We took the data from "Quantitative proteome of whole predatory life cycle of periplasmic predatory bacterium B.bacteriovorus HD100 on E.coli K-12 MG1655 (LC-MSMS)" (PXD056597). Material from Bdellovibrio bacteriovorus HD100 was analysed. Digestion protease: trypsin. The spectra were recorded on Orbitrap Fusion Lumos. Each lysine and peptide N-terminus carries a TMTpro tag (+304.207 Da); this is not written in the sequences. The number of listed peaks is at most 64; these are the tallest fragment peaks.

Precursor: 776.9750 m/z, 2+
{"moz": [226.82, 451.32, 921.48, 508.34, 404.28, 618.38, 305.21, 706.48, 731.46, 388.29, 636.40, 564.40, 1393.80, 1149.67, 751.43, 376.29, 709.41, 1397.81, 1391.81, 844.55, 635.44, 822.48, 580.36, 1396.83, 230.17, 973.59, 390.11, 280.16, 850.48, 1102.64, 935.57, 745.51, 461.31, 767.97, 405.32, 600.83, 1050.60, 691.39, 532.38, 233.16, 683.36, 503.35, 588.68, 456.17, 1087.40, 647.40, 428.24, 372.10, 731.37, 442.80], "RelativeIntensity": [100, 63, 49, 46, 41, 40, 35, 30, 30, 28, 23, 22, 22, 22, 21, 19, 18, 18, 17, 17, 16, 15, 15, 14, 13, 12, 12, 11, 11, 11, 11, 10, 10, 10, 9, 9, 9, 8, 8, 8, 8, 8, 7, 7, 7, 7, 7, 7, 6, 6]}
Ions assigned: 305.21 tag ion | 376.29 a1 | 404.28 b1 | 451.32 y1 | 503.35 b2 | 580.36 y2 | 618.38 b3 | 691.39 y3-18 | 709.41 y3 | 731.46 b4 | 767.97 precursor-18^2+ | 822.48 y4 | 844.55 b5 | 935.57 y5 | 973.59 b6 | 1050.60 y6 | 1102.64 b7 | 1149.67 y7
Call: VVDLIEEK
Estimated confidence: very strong
Precursor mass error: -0.9 ppm
Share of listed intensity explained: 40%
Bonds covered: 7 of 7
Protein match: Transcriptional regulator, LysR family (Bd0897, Q6MPF8)
Residues: 128-135
Taxon: Bdellovibrio bacteriovorus
Measured neutral mass: 1551.935 Da
Order not shown by the fragments: none